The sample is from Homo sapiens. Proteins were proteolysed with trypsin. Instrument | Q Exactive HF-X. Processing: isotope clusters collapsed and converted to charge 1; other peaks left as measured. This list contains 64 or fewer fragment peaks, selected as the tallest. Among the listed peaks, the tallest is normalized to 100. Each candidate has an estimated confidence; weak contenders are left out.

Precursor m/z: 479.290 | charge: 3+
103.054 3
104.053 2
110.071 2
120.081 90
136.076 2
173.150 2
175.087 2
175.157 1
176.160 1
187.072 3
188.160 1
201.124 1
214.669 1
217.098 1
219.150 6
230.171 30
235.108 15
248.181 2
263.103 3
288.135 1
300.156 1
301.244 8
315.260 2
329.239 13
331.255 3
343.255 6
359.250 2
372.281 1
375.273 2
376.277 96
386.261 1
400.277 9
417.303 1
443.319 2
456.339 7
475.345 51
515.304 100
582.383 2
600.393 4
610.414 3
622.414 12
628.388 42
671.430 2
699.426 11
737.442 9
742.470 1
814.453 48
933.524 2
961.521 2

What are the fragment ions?
515.304 = b3; 376.277 = y1; 120.081 = Imm-F; 475.345 = y2; 814.453 = b6; 628.388 = b4; 230.171 = intact tag; 235.108 = internal DF-CO; 329.239 = b1; 622.414 = y3; 699.426 = b5; 400.277 = b2; 737.442 = y4; 301.244 = a1; 600.393 = a4; 263.103 = internal DF; 187.072 = internal AD; 359.250 = y1-NH3; 933.524 = a7; 961.521 = b7; 671.430 = a5; 372.281 = a2; 300.156 = internal ADL

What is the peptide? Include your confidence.
[+229.1629]-VADLADFVK[+229.1629] (99%)

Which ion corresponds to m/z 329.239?
Assignment for m/z 329.239: b1, i.e. the first residue (V), charge 1+.

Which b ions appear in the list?
b1, b2, b3, b4, b5, b6 and b7.

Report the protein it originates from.
Mitochondrial intermediate peptidase (MIPEP, Q99797), residues 118 to 126.